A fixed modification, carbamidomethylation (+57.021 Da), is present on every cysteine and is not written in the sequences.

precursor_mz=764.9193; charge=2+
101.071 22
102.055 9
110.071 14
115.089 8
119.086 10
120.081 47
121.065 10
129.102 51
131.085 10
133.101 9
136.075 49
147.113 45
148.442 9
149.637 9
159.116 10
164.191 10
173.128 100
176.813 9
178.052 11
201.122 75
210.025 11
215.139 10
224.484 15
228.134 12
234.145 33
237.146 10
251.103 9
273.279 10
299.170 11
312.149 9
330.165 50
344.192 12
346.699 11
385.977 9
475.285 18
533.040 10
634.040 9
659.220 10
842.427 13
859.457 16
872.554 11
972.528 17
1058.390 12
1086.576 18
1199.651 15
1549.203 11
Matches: {"SIELNLQQQLQSK": "confident"}
Molecular formula: C65H113N19O23
Monoisotopic mass: 1527.8257 Da
Intensity explained: 58%
Bonds covered: 8 of 12
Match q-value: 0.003
Species: Dictyostelium discoideum
Measured neutral mass: 1527.824 Da
Order not shown by the fragments: S1-I2, L10-Q11
Ion assignments:
ion	m/z
Imm-Q	101.071
Imm-E	102.055
y1-H2O	129.102
y1	147.113
a2	173.128
b2	201.122
int(LN)	228.134
y2	234.145
b3-H2O	312.149
b3	330.165
y3-H2O	344.192
y4	475.285
y7-NH3	842.427
y7	859.457
y8	972.528
y9	1086.576
y10	1199.651

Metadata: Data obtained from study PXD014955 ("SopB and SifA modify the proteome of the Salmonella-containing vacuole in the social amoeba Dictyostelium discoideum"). The study covers Dictyostelium discoideum and Salmonella enterica subsp. enterica serovar Typhimurium str. 14028S. The sample: fraction: gel slice 2. The proteins were cleaved with trypsin. Precursors were fragmented using HCD; instrument: Q Exactive.